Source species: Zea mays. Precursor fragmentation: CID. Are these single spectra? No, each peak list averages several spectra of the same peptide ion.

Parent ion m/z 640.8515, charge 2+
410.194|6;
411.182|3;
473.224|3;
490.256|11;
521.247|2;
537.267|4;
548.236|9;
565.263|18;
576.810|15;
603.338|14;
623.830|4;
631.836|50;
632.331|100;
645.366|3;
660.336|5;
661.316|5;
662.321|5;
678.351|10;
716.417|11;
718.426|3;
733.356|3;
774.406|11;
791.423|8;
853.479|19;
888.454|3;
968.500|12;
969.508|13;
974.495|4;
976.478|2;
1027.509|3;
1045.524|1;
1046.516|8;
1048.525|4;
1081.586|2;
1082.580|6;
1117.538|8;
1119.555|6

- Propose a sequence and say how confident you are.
  QAIDHIINSAAK
Confidence in the match: 0.99

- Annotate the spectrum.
  * 410.194 = b4-H2O+
* 411.182 = b4-NH3+
* 473.224 = y5-NH3+
* 490.256 = y5+
* 537.267 = a5+
* 548.236 = b5-NH3+
* 565.263 = b5+
* 576.810 = y11++
* 603.338 = y6+
* 631.836 = precursor-H2O++
* 632.331 = precursor-NH3++
* 660.336 = b6-H2O+
* 661.316 = b6-NH3+
* 678.351 = b6+
* 716.417 = y7+
* 774.406 = b7-NH3+
* 791.423 = b7+
* 853.479 = y8+
* 888.454 = b8-NH3+
* 968.500 = y9+
* 969.508 = y9+ iso1
* 974.495 = b9-H2O+
* 1045.524 = b10-H2O+
* 1046.516 = b10-NH3+
* 1081.586 = y10+
* 1117.538 = b11-NH3+

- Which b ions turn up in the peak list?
  b5, b6 and b7.

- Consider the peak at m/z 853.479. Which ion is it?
  mz=853.479; ion=y8+; description=the last 8 residues (HIINSAAK), charge 1+

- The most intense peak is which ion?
  m/z 632.331 = precursor-NH3++; the whole peptide after loss of ammonia.